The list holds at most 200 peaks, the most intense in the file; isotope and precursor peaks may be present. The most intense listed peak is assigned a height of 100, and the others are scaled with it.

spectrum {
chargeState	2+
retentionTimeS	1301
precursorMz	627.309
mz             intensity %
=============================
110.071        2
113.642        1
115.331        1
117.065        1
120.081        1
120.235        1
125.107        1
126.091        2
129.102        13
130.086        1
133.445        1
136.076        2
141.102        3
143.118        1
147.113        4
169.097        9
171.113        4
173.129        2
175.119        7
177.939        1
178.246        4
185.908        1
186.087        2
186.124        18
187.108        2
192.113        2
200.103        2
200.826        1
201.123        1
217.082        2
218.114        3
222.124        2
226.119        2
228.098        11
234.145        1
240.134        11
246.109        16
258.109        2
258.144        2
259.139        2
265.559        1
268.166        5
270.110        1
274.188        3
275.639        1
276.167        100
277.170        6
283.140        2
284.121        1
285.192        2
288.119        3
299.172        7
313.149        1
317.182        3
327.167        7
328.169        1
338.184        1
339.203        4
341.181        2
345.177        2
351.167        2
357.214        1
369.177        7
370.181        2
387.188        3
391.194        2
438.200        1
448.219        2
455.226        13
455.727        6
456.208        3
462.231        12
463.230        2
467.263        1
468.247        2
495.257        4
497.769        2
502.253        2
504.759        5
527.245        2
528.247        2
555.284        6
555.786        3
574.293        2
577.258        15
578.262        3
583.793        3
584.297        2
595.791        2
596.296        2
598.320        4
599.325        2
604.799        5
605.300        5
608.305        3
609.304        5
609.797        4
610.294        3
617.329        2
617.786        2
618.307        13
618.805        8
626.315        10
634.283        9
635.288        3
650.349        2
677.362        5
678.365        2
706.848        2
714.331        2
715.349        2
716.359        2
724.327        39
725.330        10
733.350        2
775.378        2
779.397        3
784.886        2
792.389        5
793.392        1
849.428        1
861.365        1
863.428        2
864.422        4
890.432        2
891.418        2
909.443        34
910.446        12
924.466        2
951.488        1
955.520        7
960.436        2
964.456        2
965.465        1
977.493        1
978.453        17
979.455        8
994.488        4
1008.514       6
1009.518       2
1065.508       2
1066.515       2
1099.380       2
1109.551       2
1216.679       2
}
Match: SGTVK(cam)FDADTR - 90%
Molecular formula: C52H84N16O20; Theoretical neutral mass: 1252.6048 Da; Share of listed intensity explained: 62%; Bond coverage: 10 of 10; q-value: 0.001; Observed mass: 1252.603 Da
Identified fragments:
a2 117.065
imm(F) 120.081
int. TV-CO 173.129
y1 175.119
int. TV 201.123
int. DT 217.082
a3 218.114
b3-H2O 228.098
int. GTV-H2O 240.134
b3 246.109
int. GTV 258.144
y2-NH3 259.139
int. ADT-H2O 270.110
y2 276.167
y2 iso1 277.170
int. VK(cam) 285.192
int. ADT 288.119
a4 317.182
b4-H2O 327.167
b4-H2O iso1 328.169
b4 345.177
y3 391.194
int. K(cam)FD 448.219
y7^2 455.226
y7^2 iso1 455.727
y4 462.231
y4 iso1 463.230
y8^2 504.759
y9^2 555.284
y9^2 iso1 555.786
y5 577.258
y5 iso1 578.262
y10^2 583.793
y10^2 iso1 584.297
precursor-H2O^2 618.307
precursor-H2O^2 iso1 618.805
b6 677.362
b6 iso1 678.365
y6 724.327
y6 iso1 725.330
b7 792.389
b7 iso1 793.392
b8 863.428
y7 909.443
y7 iso1 910.446
b9-H2O 960.436
b9 978.453
b9 iso1 979.455
y8 1008.514
y8 iso1 1009.518
y9 1109.551

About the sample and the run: The specimen is from Prevotella intermedia ATCC 25611 = DSM 20706. Experimental condition: strain: ATCC 25611. Cleavage enzyme: trypsin. The instrument in this experiment was Orbitrap Fusion Lumos.